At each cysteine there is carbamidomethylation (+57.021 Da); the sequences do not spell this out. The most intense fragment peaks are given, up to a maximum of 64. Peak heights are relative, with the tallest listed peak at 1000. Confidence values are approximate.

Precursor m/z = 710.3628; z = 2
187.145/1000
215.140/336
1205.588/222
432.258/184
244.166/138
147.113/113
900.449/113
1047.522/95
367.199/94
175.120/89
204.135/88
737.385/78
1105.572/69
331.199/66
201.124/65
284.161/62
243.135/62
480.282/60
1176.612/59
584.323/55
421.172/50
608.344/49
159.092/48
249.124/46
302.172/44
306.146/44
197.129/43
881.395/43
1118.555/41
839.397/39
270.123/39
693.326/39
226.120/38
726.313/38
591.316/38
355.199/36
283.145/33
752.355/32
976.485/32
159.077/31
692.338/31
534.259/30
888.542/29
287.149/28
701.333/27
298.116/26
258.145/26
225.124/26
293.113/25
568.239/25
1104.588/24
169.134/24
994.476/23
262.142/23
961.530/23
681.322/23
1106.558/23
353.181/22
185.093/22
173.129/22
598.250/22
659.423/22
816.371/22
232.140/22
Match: TISAFYEQLYGK
Est. probability: 99%
Mods: none; Chemical formula: C67H98N14O20; Error: +2.0 ppm; Share of listed intensity explained: 63%; Bond coverage: 10 of 11; Precursor neutral mass: 1418.711 Da; Order taken from the database: T1-I2
Peak annotations:
m/z 187.145: a(2)
m/z 215.140: b(2)
m/z 1205.588: y(10)
m/z 147.113: y(1)
m/z 900.449: y(7)
m/z 1047.522: y(8)
m/z 367.199: y(3)
m/z 204.135: y(2)
m/z 737.385: y(6)
m/z 201.124: IS internal
m/z 284.161: b(3)-H2O
m/z 480.282: y(4)
m/z 421.172: YEQ internal
m/z 608.344: y(5)
m/z 302.172: b(3)
m/z 306.146: SAF internal
m/z 197.129: b(2)-H2O
m/z 1118.555: y(9)
m/z 591.316: y(5)-NH3
m/z 355.199: b(4)-H2O
m/z 159.077: SA internal
m/z 534.259: YEQL internal
m/z 293.113: YE internal
m/z 568.239: FYEQ internal
m/z 173.129: IS-CO internal

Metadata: Species sampled: Bombyx mori. Conditions of this sample: material: whole animal; time: pupa, day 3 post-pupation; stage: pupa. Digestion was done with trypsin. Acquisition details: instrument Orbitrap Exploris 480, fragmentation HCD.